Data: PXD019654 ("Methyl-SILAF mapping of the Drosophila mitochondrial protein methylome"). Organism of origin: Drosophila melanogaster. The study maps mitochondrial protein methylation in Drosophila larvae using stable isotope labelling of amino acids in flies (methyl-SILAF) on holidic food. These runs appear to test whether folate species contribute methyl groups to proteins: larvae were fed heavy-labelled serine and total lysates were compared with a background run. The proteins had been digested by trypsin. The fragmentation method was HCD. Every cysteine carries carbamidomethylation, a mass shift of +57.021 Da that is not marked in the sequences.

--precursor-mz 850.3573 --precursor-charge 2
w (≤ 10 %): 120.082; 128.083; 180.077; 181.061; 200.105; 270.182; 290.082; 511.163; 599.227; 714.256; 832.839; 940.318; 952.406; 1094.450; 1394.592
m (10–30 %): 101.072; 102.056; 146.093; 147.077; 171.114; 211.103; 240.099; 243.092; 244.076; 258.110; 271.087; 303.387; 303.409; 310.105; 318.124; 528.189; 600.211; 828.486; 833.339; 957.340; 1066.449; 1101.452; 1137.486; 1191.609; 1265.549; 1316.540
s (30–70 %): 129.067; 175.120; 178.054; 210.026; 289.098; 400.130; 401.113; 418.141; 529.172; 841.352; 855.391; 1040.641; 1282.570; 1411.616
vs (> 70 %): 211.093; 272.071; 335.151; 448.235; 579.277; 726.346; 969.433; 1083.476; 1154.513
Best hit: QCEQANNEFMLCR
Est. probability: 99%
Other candidates: none
Modifications: only the fixed ones
Elemental formula: C67H106N22O24S3
Mass error: +5.2 ppm
Bond coverage: 11 of 12
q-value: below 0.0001
Order not shown by the fragments: Q1-C2
Peak assignments:
y9	1154.513
y8	1083.476
b2-NH3	272.071
y2	335.151
y7	969.433
y3	448.235
y4	579.277
y5	726.346
precursor-H2O^2+	841.352
b3	418.141
y6	855.391
y11	1411.616
y10	1282.570
b2	289.098
y1	175.120
b3-NH3	401.113
b3-H2O	400.130
b4-NH3	529.172
b5-NH3	600.211
y10-NH3	1265.549
b2-H2O	271.087
int(EQ)	258.110
a1	101.072
int(EQ-H2O)	240.099
y9-NH3	1137.486
y8-NH3	1066.449
b4-H2O	528.189
b8-NH3	957.340
imm E	102.056
y2-NH3	318.124
b6-NH3	714.256
y11-NH3	1394.592
int(QA)	200.105
b5-H2O	599.227
imm F	120.082
y7-NH3	952.406
int(CE)	290.082